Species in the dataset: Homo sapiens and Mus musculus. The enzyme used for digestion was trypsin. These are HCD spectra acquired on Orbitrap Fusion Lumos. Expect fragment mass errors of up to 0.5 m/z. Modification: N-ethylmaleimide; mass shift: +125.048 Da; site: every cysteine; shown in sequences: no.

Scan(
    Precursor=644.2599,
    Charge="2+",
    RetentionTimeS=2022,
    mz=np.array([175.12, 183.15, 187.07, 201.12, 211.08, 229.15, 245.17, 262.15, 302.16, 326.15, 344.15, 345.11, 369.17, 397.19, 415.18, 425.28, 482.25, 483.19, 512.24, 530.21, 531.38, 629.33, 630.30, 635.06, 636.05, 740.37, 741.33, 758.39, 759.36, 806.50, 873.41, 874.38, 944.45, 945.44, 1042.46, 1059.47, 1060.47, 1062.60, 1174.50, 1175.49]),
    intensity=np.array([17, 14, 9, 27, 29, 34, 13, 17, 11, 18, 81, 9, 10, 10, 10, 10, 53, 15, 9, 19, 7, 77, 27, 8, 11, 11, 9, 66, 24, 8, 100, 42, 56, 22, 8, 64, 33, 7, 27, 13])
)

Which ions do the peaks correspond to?
175.12 (y1 +R); 262.15 (y2 +S); 425.28 (y3 +Y); 482.25 (y4 +G); 629.33 (y5 +F); 758.39 (y6 +E); 873.41 (y7 +D); 944.45 (y8 +A); 1059.47 (y9 +D); 1174.50 (y10 +D); 229.15 (b2 +(+42.01)-AD); 344.15 (b3 +D); 415.18 (b4 +A); 530.21 (b5 +D); 806.50 (b7 +EF); 245.17 (y2-NH3); 740.37 (y6-H2O); 1042.46 (y9-NH3); 211.08 (b2-H2O); 326.15 (b3-H2O); 397.19 (b4-H2O); 512.24 (b5-H2O); 201.12 (a2); 483.19 (y4 isotope); 531.38 (b5 isotope); 630.30 (y5 isotope); 759.36 (y6 isotope); 874.38 (y7 isotope); 945.44 (y8 isotope); 1060.47 (y9 isotope); 1175.49 (y10 isotope)

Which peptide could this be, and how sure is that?
(+42.01)-ADDADEFGYSR, 85%